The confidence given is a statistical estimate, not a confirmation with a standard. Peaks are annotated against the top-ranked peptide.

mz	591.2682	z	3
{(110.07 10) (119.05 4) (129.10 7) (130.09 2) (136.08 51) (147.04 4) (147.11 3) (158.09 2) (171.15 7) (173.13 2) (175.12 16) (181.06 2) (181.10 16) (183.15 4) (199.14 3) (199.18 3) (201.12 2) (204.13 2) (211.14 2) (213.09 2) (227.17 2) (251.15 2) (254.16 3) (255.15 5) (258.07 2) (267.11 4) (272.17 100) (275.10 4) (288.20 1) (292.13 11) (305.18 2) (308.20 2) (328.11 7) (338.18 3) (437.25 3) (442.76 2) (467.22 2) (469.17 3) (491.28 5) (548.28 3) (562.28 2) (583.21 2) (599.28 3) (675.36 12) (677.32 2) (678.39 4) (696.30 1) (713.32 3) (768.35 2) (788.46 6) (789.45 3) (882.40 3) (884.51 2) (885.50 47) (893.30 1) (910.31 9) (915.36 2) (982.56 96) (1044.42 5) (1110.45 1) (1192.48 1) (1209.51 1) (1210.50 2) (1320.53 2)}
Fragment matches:
imm(H) 110.07
imm(Y) 136.08
y1-NH3 158.09
int SI-CO 173.13
y1 175.12
int SI 201.12
int PD 213.09
int IH 251.15
y2-H2O 254.16
y2-NH3 255.15
int HE 267.11
y2 272.17
b2-NH3 275.10
b2 292.13
int PDD 328.11
int SIH 338.18
int VSIH 437.25
int SIHE 467.22
int HESD 469.17
y5 599.28
y6-NH3 696.30
y6 713.32
y9 1044.42
Suggested sequence: YQVSIHESDNPDDPR
Estimated confidence: 90%
Modifications: none; Order taken from the database: Y1-Q2, V3-H6, E7-D9, P11-D13
Apparently also in the isolation window: VVPPILQETGK (2+), giving y1 147.11, b2 199.14, y2 204.13, y3 305.18, y5 562.28, y6 675.36, y8 885.50, y9 982.56

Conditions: Organism: Apis mellifera. Protease: trypsin. Instrument: Q Exactive.